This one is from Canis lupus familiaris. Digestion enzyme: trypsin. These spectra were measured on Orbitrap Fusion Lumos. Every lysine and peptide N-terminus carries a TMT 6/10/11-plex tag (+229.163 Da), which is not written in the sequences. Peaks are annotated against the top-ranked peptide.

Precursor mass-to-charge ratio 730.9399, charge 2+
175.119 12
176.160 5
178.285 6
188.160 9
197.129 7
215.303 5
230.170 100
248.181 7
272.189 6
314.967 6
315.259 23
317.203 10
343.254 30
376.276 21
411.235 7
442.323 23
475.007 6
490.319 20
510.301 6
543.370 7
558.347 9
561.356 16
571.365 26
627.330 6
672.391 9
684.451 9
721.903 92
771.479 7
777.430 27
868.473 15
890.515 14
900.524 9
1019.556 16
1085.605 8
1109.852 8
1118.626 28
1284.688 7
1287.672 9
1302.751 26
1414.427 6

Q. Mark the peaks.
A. 230.170 is cleaved tag, 343.254 is b1+, 1118.626 is y8+, 777.430 is y5+, 571.365 is b3+, 442.323 is b2+, 315.259 is a1+, 376.276 is y1+, 490.319 is y2+, 561.356 is y3+, 1019.556 is y7+, 890.515 is y6+, 900.524 is b6+, 684.451 is b4+, 672.391 is y4-H2O+, 1085.605 is b8+, 543.370 is a3+, 771.479 is b5+

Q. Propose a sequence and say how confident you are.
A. IVELSEANK
Confidence: almost certain, 99%

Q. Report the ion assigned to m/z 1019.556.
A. The ion at m/z 1019.556 is y7+, corresponding to the last 7 residues (ELSEANK), charge 1+.

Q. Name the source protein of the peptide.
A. Citron Rho-interacting kinase (A0A8C0T021), residues 823 to 831; number of other genes with the same peptide: 6.

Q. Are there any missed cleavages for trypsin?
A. Zero missed sites.

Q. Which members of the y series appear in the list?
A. y1, y2, y3, y5, y6, y7 and y8.